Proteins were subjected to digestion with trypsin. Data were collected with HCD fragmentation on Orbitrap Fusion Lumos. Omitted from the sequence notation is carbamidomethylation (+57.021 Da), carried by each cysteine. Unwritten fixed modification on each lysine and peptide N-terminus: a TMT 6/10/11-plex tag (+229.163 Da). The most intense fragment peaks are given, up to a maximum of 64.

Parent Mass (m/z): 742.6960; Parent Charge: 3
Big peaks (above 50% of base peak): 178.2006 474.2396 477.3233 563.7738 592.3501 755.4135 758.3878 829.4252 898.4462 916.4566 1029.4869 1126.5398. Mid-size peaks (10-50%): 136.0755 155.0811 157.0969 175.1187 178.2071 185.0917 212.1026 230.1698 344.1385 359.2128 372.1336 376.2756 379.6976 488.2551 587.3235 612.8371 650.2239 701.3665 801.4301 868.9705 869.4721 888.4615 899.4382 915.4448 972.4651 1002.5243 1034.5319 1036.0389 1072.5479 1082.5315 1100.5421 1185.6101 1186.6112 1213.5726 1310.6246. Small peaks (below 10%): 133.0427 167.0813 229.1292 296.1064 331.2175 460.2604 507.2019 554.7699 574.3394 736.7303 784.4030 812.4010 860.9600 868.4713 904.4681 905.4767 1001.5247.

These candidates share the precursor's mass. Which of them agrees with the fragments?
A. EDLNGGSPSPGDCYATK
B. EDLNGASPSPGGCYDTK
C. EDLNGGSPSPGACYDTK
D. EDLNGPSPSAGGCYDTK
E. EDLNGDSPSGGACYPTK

B; EDLNGASPSPGGCYDTK. The number of matched b and y ions is 7 for A, 19 for B, 10 for C, 14 for D and 8 for E.

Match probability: 0.99
Fragment ions: 133.0427 -> imm(C(cam)) | 136.0755 -> imm(Y) | 155.0811 -> int. PG | 157.0969 -> int. SP-CO | 167.0813 -> int. SP-H2O | 185.0917 -> int. SP | 212.1026 -> int. PGG | 230.1698 -> tag ion | 331.2175 -> a1+ | 359.2128 -> b1+ | 372.1336 -> int. PGGC | 376.2756 -> y1+ | 474.2396 -> b2+ | 477.3233 -> y2+ | 554.7699 -> y8-H2O++ | 563.7738 -> y8++ | 574.3394 -> y3-H2O+ | 587.3235 -> b3+ | 592.3501 -> y3+ | 650.2239 -> int. PGGCYD | 701.3665 -> b4+ | 755.4135 -> y4+ | 758.3878 -> b5+ | 801.4301 -> a6+ | 812.4010 -> b6-NH3+ | 829.4252 -> b6+ | 888.4615 -> a7+ | 898.4462 -> b7-H2O+ | 899.4382 -> b7-NH3+ | 915.4448 -> y5+ | 916.4566 -> b7+ | 972.4651 -> y6+ | 1029.4869 -> y7+ | 1072.5479 -> a9+ | 1082.5315 -> b9-H2O+ | 1100.5421 -> b9+ | 1126.5398 -> y8+ | 1213.5726 -> y9+ | 1310.6246 -> y10+